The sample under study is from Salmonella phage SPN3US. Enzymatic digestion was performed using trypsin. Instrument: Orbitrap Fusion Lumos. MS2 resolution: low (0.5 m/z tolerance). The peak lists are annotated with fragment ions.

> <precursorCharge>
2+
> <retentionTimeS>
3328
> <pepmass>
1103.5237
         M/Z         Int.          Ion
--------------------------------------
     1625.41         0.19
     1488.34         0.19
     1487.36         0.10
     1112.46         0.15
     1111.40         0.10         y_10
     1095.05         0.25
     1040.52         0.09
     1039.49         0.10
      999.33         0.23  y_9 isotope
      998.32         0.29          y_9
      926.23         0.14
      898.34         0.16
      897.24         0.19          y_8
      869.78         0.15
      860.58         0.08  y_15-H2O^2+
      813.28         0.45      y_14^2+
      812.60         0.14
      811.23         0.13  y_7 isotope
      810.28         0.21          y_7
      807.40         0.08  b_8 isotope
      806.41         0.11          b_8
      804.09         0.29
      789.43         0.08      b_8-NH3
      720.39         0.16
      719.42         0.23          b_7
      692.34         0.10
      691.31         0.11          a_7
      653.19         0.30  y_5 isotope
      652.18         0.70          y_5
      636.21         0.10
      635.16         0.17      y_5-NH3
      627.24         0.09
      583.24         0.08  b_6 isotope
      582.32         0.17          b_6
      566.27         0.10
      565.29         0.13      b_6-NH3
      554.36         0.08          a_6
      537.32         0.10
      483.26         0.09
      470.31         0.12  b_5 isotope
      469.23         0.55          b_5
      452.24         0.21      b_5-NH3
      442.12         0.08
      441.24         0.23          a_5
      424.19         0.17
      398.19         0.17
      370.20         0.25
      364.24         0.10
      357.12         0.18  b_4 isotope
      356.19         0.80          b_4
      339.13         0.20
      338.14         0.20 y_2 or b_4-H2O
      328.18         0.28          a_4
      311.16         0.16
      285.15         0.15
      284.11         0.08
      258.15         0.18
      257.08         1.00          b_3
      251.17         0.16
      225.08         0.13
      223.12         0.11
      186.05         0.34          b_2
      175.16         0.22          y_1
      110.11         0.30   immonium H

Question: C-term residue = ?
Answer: Residue: arginine (R).

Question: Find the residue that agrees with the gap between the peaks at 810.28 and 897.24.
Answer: The gap amounts to 86.96; the matching residue is serine (S) at residue mass 87.03.

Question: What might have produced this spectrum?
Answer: ANAVLLHSC(cam)EITSGTPGC(cam)YR - 99%

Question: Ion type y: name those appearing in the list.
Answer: y1, y5, y7, y8, y9, y10 and y14.

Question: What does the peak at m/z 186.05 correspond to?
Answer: The peak at m/z 186.05 belongs to b_2, i.e. the first 2 residues (AN), charge 1+.